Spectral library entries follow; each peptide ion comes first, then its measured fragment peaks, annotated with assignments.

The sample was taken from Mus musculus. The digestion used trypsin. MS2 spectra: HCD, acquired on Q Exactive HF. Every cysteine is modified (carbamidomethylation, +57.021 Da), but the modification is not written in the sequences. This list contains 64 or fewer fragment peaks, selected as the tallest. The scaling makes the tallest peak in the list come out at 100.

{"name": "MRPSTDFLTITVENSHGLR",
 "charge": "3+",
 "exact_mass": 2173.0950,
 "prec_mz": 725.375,
 "peak_list": [[147.113,9],[173.129,12,"int(TV-28)"],[175.119,12,"y(1)"],[187.144,15,"int(LT-28)"],[197.129,7,"int(LT-18)"],[201.124,9,"int(TV)"],[209.650,5],[210.026,7],[212.102,6],[215.140,13,"int(LT)"],[241.644,7,"y(4)(2+)"],[271.123,11,"b(2)-17"],[288.148,9,"b(2)"],[298.176,9],[299.062,10],[305.043,9],[305.065,56],[342.182,10,"y(6)(2+)"],[345.225,11,"y(3)"],[359.029,6],[387.084,11],[404.196,10],[418.192,11,"b(7)(2+)"],[429.087,7],[474.735,11,"b(8)(2+)"],[482.284,7,"y(4)"],[503.245,6],[506.763,20,"y(9)(2+)"],[516.253,19,"b(9)-18(2+)"],[525.258,28,"b(9)(2+)"],[569.316,11,"y(5)"],[614.815,8],[623.319,12,"b(11)-18(2+)"],[623.821,12,"b(11)-18(2+) 13C"],[631.822,16],[632.324,18,"b(11)(2+)"],[683.360,33,"y(6)"],[688.309,42,"b(6)"],[722.949,24],[723.023,11],[729.387,9],[812.401,63,"y(7)"],[835.377,57,"b(7)"],[894.446,7,"y(8)-17"],[911.470,48,"y(8)"],[915.442,6,"b(16)(2+)"],[920.466,5,"a(8)"],[921.464,6,"a(8) 13C"],[948.460,35,"b(8)"],[986.473,15],[1005.481,8],[1012.518,100,"y(9)"],[1021.517,9,"a(9)"],[1031.500,42,"b(9)-18"],[1049.508,27,"b(9)"],[1125.600,19,"y(10)"],[1134.598,6,"a(10)"],[1152.237,5],[1162.589,9,"b(10)"],[1226.655,27,"y(11)"],[1245.627,9,"b(11)-18"],[1252.544,6],[1313.695,6],[1662.727,6]]}
Match confidence: very high

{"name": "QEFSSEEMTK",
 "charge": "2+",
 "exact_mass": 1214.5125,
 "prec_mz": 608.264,
 "peak_list": [[141.066,7],[147.113,40,"y(1)"],[149.046,9],[157.134,34],[159.077,6],[167.082,8],[169.134,9],[175.119,9],[176.020,7],[178.053,16],[185.129,22],[195.077,17],[207.113,23,"int(FS-28)"],[208.879,22],[208.891,100],[210.026,12],[212.103,25],[213.088,15],[221.085,18],[225.043,27],[226.044,11],[230.114,24,"a(2)"],[230.150,9,"y(2)-18"],[235.108,9,"int(FS)"],[239.095,20],[240.098,43,"b(2)-18"],[241.082,25,"b(2)-17"],[242.150,5],[246.182,6],[248.161,31,"y(2)"],[255.109,8],[258.109,21,"b(2)"],[295.104,9],[299.062,9],[303.178,22],[305.069,11],[332.056,7],[346.125,9,"int(SEE)"],[350.066,7],[379.202,29,"y(3)"],[387.168,7,"b(3)-18"],[388.152,11,"b(3)-17"],[475.183,9,"b(4)-17"],[490.234,8,"y(4)-18"],[508.243,22,"y(4)"],[513.232,10],[590.255,10],[599.259,88,"prec-18(2+)"],[612.300,6],[637.286,18,"y(5)"],[644.301,32],[690.275,8,"b(6)-18"],[706.309,6,"y(6)-18"],[724.319,52,"y(6)"],[758.406,59],[793.341,10,"y(7)-18"],[811.352,75,"y(7)"],[819.316,32,"b(7)-18"],[872.450,14],[940.409,7,"y(8)-18"],[950.356,10,"b(8)-18"],[958.419,68,"y(8)"],[1030.518,23],[1087.465,6,"y(9)"]]}
Match confidence: very high

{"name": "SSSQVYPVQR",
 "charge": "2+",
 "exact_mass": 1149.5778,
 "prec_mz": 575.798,
 "peak_list": [[147.077,9,"a(2)"],[147.113,4],[157.061,4,"b(2)-18"],[175.072,15,"b(2)"],[175.119,12,"y(1)"],[181.061,3],[187.145,3],[197.129,2,"int(PV)"],[198.088,7,"int(SQ-18)"],[199.072,3],[200.140,2],[208.806,11],[208.819,8],[210.026,3],[215.139,2],[216.098,27,"int(SQ)"],[221.129,10],[226.083,6],[244.093,7,"b(3)-18"],[250.153,5],[261.120,6],[270.145,3],[279.130,4],[286.152,2,"y(2)-17"],[297.087,2],[297.156,5,"int(SQV-18)"],[298.140,4],[303.131,2,"int(SSQ)"],[303.179,4,"y(2)"],[315.166,8,"int(SQV)"],[321.178,2],[325.187,2,"int(PVQ)"],[334.953,2],[354.141,4],[355.125,2],[372.152,9,"b(4)-18"],[373.209,6],[390.162,8,"b(4)"],[401.240,3],[402.246,5,"y(3)"],[425.963,7],[436.183,2],[436.242,4],[453.209,2],[454.194,2],[461.236,3,"a(5)"],[471.220,2,"b(5)-18"],[472.205,3,"b(5)-17"],[482.273,5,"y(4)-17"],[489.230,7,"b(5)"],[499.299,75,"y(4)"],[589.282,2],[596.343,3],[644.352,2],[645.337,4,"y(5)-17"],[662.363,100,"y(5)"],[735.352,2],[761.431,56,"y(6)"],[806.408,2],[872.464,6,"y(7)-17"],[889.490,9,"y(7)"],[901.311,6],[935.452,3],[976.523,9,"y(8)"]]}
Match confidence: very high